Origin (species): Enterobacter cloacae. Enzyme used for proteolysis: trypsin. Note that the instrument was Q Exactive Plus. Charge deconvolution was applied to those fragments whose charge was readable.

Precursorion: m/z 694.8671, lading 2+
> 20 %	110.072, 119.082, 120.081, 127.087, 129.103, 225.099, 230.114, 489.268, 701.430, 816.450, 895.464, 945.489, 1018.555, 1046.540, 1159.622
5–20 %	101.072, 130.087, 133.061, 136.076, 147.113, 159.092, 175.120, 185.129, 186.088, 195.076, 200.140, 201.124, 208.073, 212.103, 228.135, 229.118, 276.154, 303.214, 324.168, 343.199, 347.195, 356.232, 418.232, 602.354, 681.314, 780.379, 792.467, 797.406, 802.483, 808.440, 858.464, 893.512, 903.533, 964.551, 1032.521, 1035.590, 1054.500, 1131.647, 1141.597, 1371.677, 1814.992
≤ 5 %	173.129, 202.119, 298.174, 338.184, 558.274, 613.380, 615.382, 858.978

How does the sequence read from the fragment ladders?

A precursor at m/z 694.8671 with charge 2+ means a neutral mass of 1387.720 Da.

Starting from water plus a proton (19.018), the y series reads from the C-terminus:
y1 147.113: +128.095 = K
y2 276.154: +129.041 = E
y3 347.195: +71.041 = A
y4 418.232: +71.037 = A
y5 489.268: +71.036 = A
y6 602.354: +113.086 = L/I
y7 701.430: +99.076 = V
y8 816.450: +115.020 = D
y9 945.489: +129.039 = E
y10 1046.540: +101.051 = T
y11 1159.622: +113.082 = L/I
The whole peptide (MH+) lies 229.10 above the last y ion, matching possibly Q + T (order not shown)

b series, N-terminal residue first, counted from a proton (1.007):
b2 230.114: +229.107 = possibly Q + T (order not shown)
b3 343.199: +113.085 = L/I

Combined: [229.107]LTEDVLAAAEK. These steps give only the mass of each gap. Any L could be I.

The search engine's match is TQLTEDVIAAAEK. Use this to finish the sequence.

229.107: TQ, 229.106 by calculation
The peptide's calculated mass is 1387.719 Da.

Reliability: 99%
Peak labels:
101.072,imm Q
129.103,y1-H2O
130.087,y1-NH3
147.113,y1
185.129,internal IA
202.119,a2
212.103,b2-H2O
230.114,b2
276.154,y2
343.199,b3
347.195,y3
418.232,y4
489.268,y5
602.354,y6
701.430,y7
816.450,y8
945.489,y9
1046.540,y10
1159.622,y11